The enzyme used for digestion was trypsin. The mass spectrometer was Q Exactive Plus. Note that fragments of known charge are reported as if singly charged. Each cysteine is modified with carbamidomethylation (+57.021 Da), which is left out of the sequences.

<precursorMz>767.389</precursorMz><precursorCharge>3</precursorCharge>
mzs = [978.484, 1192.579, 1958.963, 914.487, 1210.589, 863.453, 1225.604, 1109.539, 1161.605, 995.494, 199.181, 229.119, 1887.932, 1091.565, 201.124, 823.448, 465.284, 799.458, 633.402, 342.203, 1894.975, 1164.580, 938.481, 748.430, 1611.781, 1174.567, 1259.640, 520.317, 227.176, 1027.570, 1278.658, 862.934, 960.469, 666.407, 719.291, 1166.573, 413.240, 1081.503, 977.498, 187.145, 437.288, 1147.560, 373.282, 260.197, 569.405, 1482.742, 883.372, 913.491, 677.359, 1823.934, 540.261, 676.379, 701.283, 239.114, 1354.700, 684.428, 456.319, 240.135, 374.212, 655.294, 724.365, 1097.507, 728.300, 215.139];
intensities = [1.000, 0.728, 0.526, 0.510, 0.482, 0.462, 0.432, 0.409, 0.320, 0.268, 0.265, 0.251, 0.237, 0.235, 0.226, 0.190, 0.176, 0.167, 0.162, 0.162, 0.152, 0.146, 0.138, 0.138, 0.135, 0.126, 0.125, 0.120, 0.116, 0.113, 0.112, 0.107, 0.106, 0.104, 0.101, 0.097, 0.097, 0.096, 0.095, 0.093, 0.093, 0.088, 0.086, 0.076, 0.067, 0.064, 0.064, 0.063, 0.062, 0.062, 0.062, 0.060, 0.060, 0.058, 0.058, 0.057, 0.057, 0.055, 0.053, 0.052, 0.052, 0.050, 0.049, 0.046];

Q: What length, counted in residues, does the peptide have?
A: Its length is 20 residues.

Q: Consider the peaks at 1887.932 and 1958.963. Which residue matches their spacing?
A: gap=71.031; residue=alanine (A); residue mass=71.037

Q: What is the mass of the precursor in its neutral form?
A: Computed: 2299.145 Da. Method: (m/z − 1.00728) × 3.

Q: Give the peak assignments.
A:
a2 201.124
b2 229.119
b3 342.203
b4 413.240
y6 666.407
y12++ 677.359
y15++ 862.934
b17++ 978.484
y11-CH4SO 1161.605
y11 1225.604
y13 1482.742
y14 1611.781
y16-CH4SO 1823.934
y16 1887.932
y17-CH4SO 1894.975
y17 1958.963

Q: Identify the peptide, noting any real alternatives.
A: DLIAYLEEKPEM[+15.9949]ADHLAAVR - confident, 99%

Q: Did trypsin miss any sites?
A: No site was missed.

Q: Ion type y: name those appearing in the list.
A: y6, y11, y12, y13, y14, y15, y16 and y17.

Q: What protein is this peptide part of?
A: Orotate phosphoribosyltransferase (pyrE, A0A4Q2E6J4), residues 186 to 205 (shared; other genes: 1).